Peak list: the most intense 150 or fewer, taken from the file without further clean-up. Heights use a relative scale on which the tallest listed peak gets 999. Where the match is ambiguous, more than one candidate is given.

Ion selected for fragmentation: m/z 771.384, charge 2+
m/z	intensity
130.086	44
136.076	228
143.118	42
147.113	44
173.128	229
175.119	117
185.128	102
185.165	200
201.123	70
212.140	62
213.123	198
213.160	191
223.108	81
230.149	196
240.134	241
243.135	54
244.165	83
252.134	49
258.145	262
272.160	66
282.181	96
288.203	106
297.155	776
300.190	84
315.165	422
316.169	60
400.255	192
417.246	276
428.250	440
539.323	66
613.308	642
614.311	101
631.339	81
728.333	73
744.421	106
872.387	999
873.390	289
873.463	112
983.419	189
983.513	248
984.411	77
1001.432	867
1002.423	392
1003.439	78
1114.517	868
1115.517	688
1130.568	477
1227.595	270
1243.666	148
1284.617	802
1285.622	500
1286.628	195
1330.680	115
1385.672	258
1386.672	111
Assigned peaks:
- 175.119: y1 +R
- 613.308: y4 +YQF
- 728.333: y5 +D
- 872.387: y7 +GS
- 1001.432: y8 +E
- 1114.517: y9 +I
- 1227.595: y10 +L
- 1284.617: y11 +G
- 1385.672: y12 +T
- 258.145: b2 +(cam)-VT
- 315.165: b3 +G
- 428.250: b4 +L
- 983.419: y8-H2O
- 240.134: b2-H2O
- 297.155: b3-H2O
- 230.149: a2
- 400.255: a4
- 243.135: internal-IE
- 272.160: internal-TGL
- 136.076: Imm-Y
- 316.169: b3 M+1
- 614.311: y4 M+1
- 873.390: y7 M+1
- 1115.517: y9 M+1
- 1285.622: y11 M+1
- 1286.628: y11 M+2
- 1386.672: y12 M+1
Leading candidate: (cam)-VTGLIEGSDYQFR - 90%
Mods: carbamidomethylation on the N-terminus; Monoisotopic mass: 1540.7522 Da; Bonds covered: 9 of 12; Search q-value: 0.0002; Residues the ladder does not order: G7-S8, Y10-F12

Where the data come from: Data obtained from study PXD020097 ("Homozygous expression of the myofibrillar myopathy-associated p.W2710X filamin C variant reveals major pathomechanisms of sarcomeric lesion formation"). Taxon: Mus musculus. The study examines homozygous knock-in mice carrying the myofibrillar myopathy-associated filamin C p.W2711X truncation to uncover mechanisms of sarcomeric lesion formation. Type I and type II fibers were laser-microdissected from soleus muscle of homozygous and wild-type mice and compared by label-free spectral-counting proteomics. Conditions of this sample: material: soleus muscle fiber sarcoplasm, laser-microdissected; extract: tryptic digest. Digestion: trypsin. Instrument used: Q Exactive.